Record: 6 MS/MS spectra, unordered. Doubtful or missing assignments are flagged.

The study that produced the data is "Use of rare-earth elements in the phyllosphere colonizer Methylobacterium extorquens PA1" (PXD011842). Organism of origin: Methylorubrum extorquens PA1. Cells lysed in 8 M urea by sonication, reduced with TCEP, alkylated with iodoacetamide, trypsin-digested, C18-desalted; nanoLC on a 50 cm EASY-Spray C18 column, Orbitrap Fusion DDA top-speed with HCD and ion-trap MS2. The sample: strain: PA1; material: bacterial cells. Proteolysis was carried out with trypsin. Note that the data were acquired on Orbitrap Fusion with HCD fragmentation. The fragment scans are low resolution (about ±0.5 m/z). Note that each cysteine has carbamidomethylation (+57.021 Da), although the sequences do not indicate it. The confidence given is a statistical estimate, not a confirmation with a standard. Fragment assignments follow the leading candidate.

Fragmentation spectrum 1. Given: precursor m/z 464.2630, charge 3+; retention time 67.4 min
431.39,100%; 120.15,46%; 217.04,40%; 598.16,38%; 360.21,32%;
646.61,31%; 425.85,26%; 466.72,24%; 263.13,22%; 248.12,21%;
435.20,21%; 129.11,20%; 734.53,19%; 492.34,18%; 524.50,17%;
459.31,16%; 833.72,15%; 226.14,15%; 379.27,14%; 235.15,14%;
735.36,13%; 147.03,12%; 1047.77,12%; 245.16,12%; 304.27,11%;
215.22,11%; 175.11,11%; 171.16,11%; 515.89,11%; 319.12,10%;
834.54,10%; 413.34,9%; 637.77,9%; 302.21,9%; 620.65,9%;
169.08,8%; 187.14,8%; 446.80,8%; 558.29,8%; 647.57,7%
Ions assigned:
120.15 immonium F
129.11 y1-H2O
147.03 y1
169.08 a2
248.12 y2
379.27 y3
431.39 y11^3
459.31 b4
466.72 y8^2
492.34 y4
524.50 y9^2
558.29 b5
598.16 y10^2
620.65 y5
646.61 y11^2
734.53 y6
833.72 y7
834.54 y7+i
1047.77 y9
Rank 1: VPFDVVNKLMTK
How sure: 99%

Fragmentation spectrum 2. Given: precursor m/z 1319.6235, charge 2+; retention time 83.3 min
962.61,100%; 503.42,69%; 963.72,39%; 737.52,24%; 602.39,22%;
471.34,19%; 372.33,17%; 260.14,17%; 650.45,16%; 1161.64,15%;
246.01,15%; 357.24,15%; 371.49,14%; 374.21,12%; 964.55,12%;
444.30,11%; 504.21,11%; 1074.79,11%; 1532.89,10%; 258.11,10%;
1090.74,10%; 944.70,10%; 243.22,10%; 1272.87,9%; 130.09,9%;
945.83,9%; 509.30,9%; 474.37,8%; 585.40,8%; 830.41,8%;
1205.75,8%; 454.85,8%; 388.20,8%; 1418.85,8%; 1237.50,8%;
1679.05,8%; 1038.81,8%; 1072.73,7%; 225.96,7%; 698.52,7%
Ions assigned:
243.22 y2-NH3
260.14 y2
357.24 b3-NH3
374.21 b3
388.20 y3
503.42 y4
585.40 b5-NH3
602.39 b5
650.45 y5
737.52 y6
830.41 b7-NH3
944.70 y16-H2O^2 or y8-H2O
962.61 y8
963.72 y8+i
1072.73 y9-H2O
1090.74 y9
1161.64 y10
1679.05 y14
Rank 1: MNQEVMNLFNQQAQPQSFDQIK
How sure: 99%

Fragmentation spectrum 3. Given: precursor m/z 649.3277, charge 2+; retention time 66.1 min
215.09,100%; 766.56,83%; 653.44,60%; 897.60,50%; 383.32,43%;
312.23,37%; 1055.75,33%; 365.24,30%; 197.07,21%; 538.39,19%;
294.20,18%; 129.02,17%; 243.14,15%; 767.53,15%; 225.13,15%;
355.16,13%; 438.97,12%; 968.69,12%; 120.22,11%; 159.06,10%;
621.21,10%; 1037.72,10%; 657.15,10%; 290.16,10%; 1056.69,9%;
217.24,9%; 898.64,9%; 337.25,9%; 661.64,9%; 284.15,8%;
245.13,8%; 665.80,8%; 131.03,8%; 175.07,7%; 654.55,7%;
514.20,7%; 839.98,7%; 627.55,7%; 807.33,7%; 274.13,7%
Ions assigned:
175.07 y1
215.09 a2
225.13 b2-H2O
243.14 b2
312.23 b3-H2O
383.32 b4-H2O
538.39 y4
627.55 b6-H2O
653.44 y5
654.55 y5+i
766.56 y6
767.53 y6+i
897.60 y7
898.64 y7+i
968.69 y8
1037.72 y9-H2O
1055.75 y9
1056.69 y9+i
Rank 1: EISAMIDTVYR
How sure: 99%

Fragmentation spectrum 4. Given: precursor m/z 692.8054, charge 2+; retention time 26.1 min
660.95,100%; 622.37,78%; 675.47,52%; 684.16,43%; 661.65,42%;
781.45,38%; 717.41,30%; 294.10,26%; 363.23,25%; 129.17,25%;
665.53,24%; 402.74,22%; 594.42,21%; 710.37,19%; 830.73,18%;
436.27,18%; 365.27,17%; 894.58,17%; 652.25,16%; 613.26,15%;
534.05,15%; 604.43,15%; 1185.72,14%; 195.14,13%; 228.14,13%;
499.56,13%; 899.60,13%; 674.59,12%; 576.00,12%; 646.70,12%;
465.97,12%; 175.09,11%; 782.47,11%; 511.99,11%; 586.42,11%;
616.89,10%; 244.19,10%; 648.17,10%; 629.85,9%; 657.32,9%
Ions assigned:
363.23 b3
511.99 y9^2
586.42 b5-H2O
604.43 b5
622.37 y5-NH3
675.47 b6
684.16 p-H2O^2
710.37 y6
781.45 y7
782.47 y7+i
894.58 y8
Rank 1: CSDKLAAEMM(ox)GR
How sure: 55%
Competing matches: CSDKLAAEM(ox)MGR - 45%
Too few site-determining ions to place the modification firmly.

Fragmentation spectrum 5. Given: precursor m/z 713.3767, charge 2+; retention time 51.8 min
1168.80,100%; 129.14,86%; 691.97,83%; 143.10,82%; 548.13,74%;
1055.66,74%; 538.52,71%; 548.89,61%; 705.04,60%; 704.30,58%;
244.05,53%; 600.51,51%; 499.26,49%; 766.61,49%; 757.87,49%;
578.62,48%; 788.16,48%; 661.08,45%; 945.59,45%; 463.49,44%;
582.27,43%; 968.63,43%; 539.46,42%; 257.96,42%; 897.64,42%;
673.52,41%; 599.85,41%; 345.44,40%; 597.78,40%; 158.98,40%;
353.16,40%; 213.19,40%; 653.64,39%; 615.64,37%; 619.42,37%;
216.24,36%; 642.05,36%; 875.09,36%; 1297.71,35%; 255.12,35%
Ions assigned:
538.52 y4
704.30 p-H2O^2
766.61 y6
897.64 y7
968.63 y8
1055.66 y9
1168.80 y10
1297.71 y11
Rank 1: KEISAMIDTVYR
How sure: 99%

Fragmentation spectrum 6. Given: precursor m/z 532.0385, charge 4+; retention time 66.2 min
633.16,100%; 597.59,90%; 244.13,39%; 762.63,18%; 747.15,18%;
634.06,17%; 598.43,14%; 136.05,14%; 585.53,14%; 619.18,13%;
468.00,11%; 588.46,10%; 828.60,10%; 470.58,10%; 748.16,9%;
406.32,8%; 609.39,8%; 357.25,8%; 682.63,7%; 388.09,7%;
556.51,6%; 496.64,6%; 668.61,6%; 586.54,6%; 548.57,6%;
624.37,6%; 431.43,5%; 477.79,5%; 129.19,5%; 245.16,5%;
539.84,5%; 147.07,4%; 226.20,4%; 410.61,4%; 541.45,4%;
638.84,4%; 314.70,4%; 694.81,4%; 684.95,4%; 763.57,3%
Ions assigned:
147.07 y1
226.20 y2-H2O
244.13 y2
357.25 y3
410.61 b7^2
431.43 y7^2
468.00 b8^2
470.58 y4
496.64 b9^2
539.84 b10^2
585.53 b5
586.54 b5+i
588.46 b11-H2O^2
597.59 b11^2
633.16 b12^2
747.15 b14^2
762.63 y6
763.57 y6+i
828.60 b15^2
Rank 1: RLTLTPHDGSDAVEYLIPK
How sure: 99%